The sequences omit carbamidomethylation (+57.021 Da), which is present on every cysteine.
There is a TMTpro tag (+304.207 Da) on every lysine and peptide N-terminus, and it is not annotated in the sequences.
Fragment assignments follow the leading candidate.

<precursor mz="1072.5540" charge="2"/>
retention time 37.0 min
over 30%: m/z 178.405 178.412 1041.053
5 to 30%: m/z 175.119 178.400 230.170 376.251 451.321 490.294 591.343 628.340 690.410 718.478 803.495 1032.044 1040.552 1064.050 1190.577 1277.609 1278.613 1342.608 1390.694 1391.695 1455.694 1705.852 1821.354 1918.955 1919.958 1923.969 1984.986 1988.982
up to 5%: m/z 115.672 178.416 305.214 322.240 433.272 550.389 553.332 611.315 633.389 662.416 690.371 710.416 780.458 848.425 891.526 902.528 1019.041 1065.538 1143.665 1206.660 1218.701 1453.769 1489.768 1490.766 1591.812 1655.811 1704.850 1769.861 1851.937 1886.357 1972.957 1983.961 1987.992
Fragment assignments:
y(1): 175.119
intact tag: 305.214
b(1): 376.251
b(2): 490.294
b(3): 591.343
y(6)-NH3: 611.315
y(6): 628.340
a(4): 662.416
b(4): 690.410
b(5): 803.495
precursor-CH4SO(2+): 1040.552
y(12)-CH4SO: 1190.577
b(10): 1206.660
y(13)-CH4SO: 1277.609
y(13)-CH4SO M+1: 1278.613
y(14)-CH4SO: 1390.694
y(15)-CH4SO: 1489.768
y(15)-CH4SO M+1: 1490.766
y(17)-CH4SO: 1704.850
Sequence: ANTVLSGGTTM[Oxidation]YPGIADR - strong
Mods: oxidation on M11 | Chemical formula: C85[13C]7H151N23[15N]2O31S | Monoisotopic mass: 2143.0904 Da | Error: +1.4 ppm | Matched intensity: 23% | Measured neutral mass: 2143.093 Da | Peptide ends: one end was not made by the enzyme | Residues whose order the peaks leave open: S6-T10, M11-Y12, P13-D17

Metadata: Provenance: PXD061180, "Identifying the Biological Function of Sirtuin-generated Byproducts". Sample: Homo sapiens. Digestion protease: trypsin. Instrument used: Orbitrap Fusion Lumos. Fragmentation used: HCD.